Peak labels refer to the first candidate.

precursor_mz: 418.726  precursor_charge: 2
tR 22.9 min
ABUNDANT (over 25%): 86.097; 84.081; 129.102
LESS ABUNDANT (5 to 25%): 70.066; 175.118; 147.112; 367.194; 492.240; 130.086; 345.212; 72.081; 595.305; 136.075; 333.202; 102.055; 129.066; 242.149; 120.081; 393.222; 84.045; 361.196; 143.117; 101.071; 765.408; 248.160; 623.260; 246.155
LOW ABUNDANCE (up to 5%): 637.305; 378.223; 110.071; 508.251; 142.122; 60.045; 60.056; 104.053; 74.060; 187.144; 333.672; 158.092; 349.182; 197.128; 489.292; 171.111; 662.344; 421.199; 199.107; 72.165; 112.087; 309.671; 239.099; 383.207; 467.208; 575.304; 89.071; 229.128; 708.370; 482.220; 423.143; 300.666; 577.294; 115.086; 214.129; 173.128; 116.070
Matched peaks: y1 (147.112); y2 (248.160); y3 (345.212); y4 (482.220); y5 (595.305); y7 (765.408); y7++ (383.207); b2 (129.066); b3 (242.149); b5 (492.240); y1-H2O (129.102); y1-NH3 (130.086); y5-H2O (577.294); a2 (101.071); int GI-CO (143.117); int GI (171.111); int PT (199.107); immonium P (70.066); immonium T (74.060); immonium K-NH3 (84.081); immonium L/I (86.097)
Candidate: AGIIDPTK + a sodium ion in place of a proton (+21.982 Da) (site open) (probable)
Organism: Nitrospira moscoviensis

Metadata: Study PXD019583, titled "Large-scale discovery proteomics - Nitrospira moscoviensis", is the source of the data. Sample from Nitrospira moscoviensis. Recorded for this sample: run type: fraction series; strain: M-1; genome: NZ_CP011801.1; material: cells; medium: NOB mineral salts medium with nitrite; setting: membrane bioreactor, steady state; extract: soluble protein fraction, high pH reversed-phase fractionated; fraction: high pH fraction 3. The protease here was trypsin. What were the spectra measured on? Q Exactive.